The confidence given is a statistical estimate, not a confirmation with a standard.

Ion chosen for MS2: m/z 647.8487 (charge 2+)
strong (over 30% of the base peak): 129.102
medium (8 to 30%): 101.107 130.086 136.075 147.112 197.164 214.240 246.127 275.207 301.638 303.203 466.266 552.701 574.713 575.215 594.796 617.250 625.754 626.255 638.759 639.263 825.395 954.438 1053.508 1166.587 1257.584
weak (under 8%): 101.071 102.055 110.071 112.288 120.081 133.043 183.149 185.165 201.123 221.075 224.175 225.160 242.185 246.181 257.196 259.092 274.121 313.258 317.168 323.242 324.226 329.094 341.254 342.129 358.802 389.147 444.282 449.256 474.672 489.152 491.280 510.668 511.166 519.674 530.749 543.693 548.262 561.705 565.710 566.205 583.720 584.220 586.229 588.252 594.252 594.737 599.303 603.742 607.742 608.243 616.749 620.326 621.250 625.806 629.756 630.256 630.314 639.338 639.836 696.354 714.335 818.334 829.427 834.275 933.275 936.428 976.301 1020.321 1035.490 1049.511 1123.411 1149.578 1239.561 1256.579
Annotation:
y1-H2O: 129.102
y9: 1053.508
y1: 147.112
y8: 954.438
y1-NH3: 130.086
y10: 1166.587
y4: 466.266
y3: 303.203
imm(Y): 136.075
y7: 825.395
a1: 101.107
b2: 242.185
b9: 1049.511
b2-H2O: 224.175
y6: 696.354
b3-H2O: 323.242
b7: 829.427
b3: 341.254
parent-NH3^2 isotope: 639.836
b2-NH3: 225.160
parent-NH3^2: 639.338
imm(E): 102.055
y8-H2O: 936.428
y9-H2O: 1035.490
y2: 246.181
a3: 313.258
b3-NH3: 324.226
Possible identities: {"KLVEETEYGVK": "99%"}
PTMs: none
Calculated mass: 1293.6816 Da
Mass error: +0.9 ppm
Backbone bonds with an ion: 9 of 10
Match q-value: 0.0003
Order not shown by the fragments: T6-E7

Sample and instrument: The sample was prepared from Xenopus laevis. Sample details: material: calvaria bone (frontoparietal); time: stage NF60 (metamorphic tadpole). Proteolysis: trypsin. Fragmentation: HCD; instrument: Q Exactive HF-X.